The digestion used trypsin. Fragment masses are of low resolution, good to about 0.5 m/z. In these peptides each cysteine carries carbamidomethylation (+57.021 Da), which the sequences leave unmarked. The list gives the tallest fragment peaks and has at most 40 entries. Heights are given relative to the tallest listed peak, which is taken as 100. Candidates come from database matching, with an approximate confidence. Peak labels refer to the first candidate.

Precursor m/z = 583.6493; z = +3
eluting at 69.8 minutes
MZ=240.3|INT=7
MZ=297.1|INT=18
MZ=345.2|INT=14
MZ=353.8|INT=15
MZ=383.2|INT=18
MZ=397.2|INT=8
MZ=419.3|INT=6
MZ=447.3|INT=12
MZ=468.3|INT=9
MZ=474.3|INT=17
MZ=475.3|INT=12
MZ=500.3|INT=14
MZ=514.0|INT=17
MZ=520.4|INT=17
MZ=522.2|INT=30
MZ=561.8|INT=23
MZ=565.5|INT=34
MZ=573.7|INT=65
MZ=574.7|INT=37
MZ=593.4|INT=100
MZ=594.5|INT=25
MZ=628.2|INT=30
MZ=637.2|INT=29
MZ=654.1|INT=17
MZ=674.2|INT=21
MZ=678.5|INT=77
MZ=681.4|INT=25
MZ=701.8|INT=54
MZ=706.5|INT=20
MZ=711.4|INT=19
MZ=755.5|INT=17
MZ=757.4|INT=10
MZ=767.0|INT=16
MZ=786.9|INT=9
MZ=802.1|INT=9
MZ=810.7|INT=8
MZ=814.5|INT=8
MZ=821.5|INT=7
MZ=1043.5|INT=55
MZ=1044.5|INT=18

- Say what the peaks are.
  593.4 = y5; 1043.5 = b9; 522.2 = b9 2+; 628.2 = b5; 681.4 = b6-H2O; 594.5 = y5 iso1; 561.8 = y10 2+; 706.5 = y6; 297.1 = y5 2+; 1044.5 = b9 iso1; 755.5 = y13 2+; 353.8 = y6 2+; 500.3 = b4; 468.3 = y8 2+; 802.1 = b14 2+; 397.2 = y3; 810.7 = y14-H2O 2+; 814.5 = b7; 821.5 = y7; 240.3 = b2

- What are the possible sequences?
  - (-17.03)-QKLFQADNDLPVHLK: 99%